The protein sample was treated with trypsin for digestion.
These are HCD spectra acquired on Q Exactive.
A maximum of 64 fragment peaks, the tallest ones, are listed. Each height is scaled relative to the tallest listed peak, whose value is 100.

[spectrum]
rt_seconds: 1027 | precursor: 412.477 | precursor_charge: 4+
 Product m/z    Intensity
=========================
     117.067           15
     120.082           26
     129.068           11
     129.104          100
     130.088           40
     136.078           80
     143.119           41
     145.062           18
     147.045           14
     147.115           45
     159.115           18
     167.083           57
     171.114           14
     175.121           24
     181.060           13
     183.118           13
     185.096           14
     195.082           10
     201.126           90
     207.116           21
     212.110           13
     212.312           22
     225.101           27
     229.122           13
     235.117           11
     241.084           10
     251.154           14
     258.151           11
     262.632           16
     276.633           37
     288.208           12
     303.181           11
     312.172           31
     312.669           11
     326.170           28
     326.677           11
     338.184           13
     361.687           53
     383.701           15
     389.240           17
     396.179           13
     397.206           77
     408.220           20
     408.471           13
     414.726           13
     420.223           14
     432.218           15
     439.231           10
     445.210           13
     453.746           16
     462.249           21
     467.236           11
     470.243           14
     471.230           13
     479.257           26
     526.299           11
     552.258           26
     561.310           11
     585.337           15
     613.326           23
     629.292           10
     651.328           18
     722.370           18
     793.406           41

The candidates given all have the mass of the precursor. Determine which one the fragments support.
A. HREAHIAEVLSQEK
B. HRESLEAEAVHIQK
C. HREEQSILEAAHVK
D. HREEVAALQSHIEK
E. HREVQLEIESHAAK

Answer: D
Ion matches (b and y): 3 for A, 3 for B, 4 for C, 15 for D and 2 for E.

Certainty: confident
Peak identities: y1-18 at 129.104, y1-17 at 130.088, y1 at 147.115, b3^2 at 212.110, y2-18 at 258.151, b4^2 at 276.633, b5^2 at 326.170, SHI internal at 338.184, b6^2 at 361.687, y3 at 389.240, b7^2 at 397.206, p-17^4 at 408.220, p-17^4 M+1 at 408.471, b11^3 at 420.223, b8^2 at 453.746, y4 at 526.299, b4 at 552.258, y5 at 613.326, b5 at 651.328, b6 at 722.370, b7 at 793.406